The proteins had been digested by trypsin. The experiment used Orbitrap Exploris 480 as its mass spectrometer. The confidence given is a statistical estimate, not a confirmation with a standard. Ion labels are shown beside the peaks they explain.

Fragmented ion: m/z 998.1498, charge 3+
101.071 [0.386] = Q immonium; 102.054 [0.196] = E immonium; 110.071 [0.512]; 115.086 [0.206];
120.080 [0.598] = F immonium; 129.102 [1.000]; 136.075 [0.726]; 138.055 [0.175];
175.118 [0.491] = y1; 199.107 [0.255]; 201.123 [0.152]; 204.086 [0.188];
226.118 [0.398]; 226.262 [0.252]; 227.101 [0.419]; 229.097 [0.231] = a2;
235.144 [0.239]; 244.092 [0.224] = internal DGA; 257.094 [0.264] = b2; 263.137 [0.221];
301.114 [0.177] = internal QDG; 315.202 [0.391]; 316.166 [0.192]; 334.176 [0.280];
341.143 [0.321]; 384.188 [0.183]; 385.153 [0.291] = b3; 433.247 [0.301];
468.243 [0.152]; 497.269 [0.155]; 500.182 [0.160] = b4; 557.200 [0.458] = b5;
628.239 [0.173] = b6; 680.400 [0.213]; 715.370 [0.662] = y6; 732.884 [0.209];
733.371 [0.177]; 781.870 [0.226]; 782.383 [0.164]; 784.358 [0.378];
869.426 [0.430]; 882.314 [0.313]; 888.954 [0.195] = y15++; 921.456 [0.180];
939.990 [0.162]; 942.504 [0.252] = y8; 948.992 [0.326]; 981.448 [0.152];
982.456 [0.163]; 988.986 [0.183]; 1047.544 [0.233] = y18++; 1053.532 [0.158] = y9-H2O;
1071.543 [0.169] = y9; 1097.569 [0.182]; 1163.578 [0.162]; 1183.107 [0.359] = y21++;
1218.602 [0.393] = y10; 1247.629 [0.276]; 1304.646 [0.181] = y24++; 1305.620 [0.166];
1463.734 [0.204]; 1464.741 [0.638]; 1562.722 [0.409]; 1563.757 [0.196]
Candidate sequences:
- C[Pyro-carbamidomethyl]LQDGAGDVAFVKETTVFENLPEKADR (weak)
Neutral mass: 2991.428 Da